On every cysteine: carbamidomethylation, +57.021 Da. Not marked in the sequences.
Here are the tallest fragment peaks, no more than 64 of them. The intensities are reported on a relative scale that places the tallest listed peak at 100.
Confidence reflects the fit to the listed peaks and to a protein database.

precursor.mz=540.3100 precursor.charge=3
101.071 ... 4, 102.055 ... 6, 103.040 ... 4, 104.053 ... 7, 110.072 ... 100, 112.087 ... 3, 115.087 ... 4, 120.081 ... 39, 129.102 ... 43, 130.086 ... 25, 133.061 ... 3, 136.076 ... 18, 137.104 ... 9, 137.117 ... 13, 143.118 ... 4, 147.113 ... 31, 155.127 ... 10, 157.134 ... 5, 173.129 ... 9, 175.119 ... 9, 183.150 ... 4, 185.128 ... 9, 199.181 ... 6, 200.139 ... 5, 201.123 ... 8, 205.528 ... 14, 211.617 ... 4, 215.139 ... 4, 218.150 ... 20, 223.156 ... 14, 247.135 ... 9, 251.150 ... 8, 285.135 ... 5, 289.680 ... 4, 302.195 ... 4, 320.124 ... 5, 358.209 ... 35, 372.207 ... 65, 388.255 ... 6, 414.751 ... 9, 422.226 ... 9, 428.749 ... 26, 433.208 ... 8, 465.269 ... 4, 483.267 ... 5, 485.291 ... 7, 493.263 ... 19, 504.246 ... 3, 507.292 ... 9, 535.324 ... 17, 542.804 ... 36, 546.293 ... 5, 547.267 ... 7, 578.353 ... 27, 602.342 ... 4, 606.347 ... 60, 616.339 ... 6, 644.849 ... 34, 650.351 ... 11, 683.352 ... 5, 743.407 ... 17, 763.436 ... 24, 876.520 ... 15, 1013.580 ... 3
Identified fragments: 101.071 -> imm Q | 110.072 -> imm H | 112.087 -> imm R-NH3 | 120.081 -> imm F | 129.102 -> y1-H2O | 130.086 -> y1-NH3 | 147.113 -> y1 | 157.134 -> int AI-CO | 185.128 -> int AI | 200.139 -> y2-H2O | 201.123 -> y2-NH3 | 211.617 -> b3 2+ | 218.150 -> y2 | 223.156 -> int IH-CO | 247.135 -> b4 2+ | 251.150 -> int IH | 320.124 -> int DFG | 372.207 -> b6 2+ | 388.255 -> y4 | 422.226 -> b3 | 428.749 -> b7 2+ | 433.208 -> int IDFG | 465.269 -> a4 | 485.291 -> b8 2+ | 493.263 -> b4 | 507.292 -> y9 2+ | 535.324 -> y5 | 542.804 -> b9 2+ | 578.353 -> a5 | 606.347 -> b5 | 616.339 -> b10 2+ | 644.849 -> b11 2+ | 650.351 -> y6 | 743.407 -> b6 | 763.436 -> y7 | 876.520 -> y8 | 1013.580 -> y9
Rank 1: RQHAIHIIDFGLAK - 0.99
PTMs: none
Calculated monoisotopic mass: 1617.9103 Da
Precursor mass error: -1.3 ppm
Matched intensity: 78%
Bonds covered: 11 of 13
Taxon: Homo sapiens

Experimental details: Material from Homo sapiens was analysed. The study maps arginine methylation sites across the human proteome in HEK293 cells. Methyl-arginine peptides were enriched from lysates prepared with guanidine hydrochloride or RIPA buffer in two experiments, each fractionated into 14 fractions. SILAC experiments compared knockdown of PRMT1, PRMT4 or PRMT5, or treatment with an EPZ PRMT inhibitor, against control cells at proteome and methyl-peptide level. Experimental condition: strain: HEK293; material: cells; method: SILAC labelling; fraction: 11. The protein sample was treated with trypsin for digestion. Fragmented using HCD.